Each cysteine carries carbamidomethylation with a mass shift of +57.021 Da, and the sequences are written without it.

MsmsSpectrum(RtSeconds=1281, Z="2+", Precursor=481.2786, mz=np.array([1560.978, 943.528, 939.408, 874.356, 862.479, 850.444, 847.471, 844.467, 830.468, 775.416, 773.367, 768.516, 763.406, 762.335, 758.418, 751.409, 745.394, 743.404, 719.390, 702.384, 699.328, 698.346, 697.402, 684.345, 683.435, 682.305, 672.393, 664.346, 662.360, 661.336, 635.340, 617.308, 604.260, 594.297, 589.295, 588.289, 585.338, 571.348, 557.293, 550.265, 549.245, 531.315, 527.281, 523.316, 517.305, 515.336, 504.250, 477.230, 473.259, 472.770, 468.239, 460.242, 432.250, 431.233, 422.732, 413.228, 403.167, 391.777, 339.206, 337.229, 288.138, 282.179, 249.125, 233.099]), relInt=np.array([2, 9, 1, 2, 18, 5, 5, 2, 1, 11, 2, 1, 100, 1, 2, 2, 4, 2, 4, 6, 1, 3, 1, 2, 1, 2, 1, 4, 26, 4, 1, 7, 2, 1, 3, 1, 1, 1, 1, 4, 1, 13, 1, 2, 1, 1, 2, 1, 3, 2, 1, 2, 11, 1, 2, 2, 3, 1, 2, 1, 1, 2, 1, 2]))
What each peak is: y4 432.250, y5 +V 531.315, y6 +M 662.360, y7 +T 763.406, y8 +V 862.479, b4 431.233, y7-H2O 745.394, y8-H2O 844.467, y8-H2O++ 422.732, b3-H2O 282.179, b4-H2O 413.228, b7-H2O 684.345, precursor-NH3++ 472.770, TM internal 233.099, MVG internal 288.138, MVGD internal 403.167
ID: VVTMVGDLK
Estimated confidence: 0.99
Modified residues: none; Calculated mass: 960.5314 Da; Cleavages seen: 5 of 8; Observed mass: 960.543 Da

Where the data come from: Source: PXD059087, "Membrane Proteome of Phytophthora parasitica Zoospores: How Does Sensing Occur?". organism=Phytophthora nicotianae. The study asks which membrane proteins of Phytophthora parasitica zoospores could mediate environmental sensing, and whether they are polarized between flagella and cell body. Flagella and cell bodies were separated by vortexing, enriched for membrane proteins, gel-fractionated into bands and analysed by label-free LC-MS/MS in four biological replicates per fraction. Recorded for this sample: material: zoospore flagella membrane fraction; time: zoospore stage; medium: V8 liquid medium, then 2% water agar for 7 days, zoospores released in water; extract: membrane-enriched (Mem-PER), SDS-PAGE gel band in-gel tryptic digest. Cleaved with trypsin. The spectra were recorded on timsTOF Pro.